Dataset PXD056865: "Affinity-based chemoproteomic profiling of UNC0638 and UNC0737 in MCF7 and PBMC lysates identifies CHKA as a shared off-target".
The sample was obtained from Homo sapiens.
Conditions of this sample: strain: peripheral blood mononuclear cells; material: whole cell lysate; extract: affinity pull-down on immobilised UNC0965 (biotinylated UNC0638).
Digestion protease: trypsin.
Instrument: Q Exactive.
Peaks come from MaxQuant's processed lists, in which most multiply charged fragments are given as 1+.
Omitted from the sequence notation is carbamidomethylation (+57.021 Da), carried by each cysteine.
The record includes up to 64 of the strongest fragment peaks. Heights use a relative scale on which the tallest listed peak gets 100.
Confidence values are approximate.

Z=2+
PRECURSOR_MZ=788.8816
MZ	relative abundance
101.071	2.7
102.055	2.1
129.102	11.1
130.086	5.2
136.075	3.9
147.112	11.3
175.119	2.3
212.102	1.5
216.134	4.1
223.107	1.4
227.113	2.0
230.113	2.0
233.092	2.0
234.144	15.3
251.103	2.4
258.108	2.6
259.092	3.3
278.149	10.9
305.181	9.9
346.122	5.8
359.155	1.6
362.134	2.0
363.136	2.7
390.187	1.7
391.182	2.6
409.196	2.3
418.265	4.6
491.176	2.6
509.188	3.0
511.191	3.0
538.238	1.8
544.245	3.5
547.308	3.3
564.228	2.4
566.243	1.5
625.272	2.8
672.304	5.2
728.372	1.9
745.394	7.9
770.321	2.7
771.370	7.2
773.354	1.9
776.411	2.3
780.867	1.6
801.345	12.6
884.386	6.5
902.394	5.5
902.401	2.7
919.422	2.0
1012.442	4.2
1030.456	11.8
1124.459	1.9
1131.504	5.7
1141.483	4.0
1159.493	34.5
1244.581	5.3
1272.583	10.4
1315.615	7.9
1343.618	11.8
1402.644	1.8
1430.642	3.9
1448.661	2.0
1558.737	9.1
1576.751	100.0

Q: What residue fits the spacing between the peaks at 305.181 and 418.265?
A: Delta = 113.084; match: leucine or isoleucine (L/I) (residue mass 113.084).

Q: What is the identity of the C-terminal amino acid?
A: Residue: lysine (K).

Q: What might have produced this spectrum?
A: SRGGGEQETQELASK (99%)

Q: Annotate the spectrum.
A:
imm(Q)	101.07
imm(E)	102.06
y1-H2O	129.10
y1-NH3	130.09
y1	147.11
internal TQ-H2O	212.10
y2-H2O	216.13
b2-NH3	227.11
internal TQ	230.11
y2	234.14
internal EQ	258.11
y3	305.18
internal QET	359.16
y4	418.27
b6	544.25
y5	547.31
b7	672.30
a8	773.35
y7	776.41
b8	801.35
b9-H2O	884.39
b9	902.39
b10-H2O	1012.44
b10	1030.46
a11	1131.50
b11-H2O	1141.48
b11	1159.49
a12	1244.58
b12	1272.58
y13-H2O	1315.62
b13	1343.62
a14	1402.64
b14	1430.64
prec	1576.75

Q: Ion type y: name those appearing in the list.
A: y1, y2, y3, y4, y5 and y7.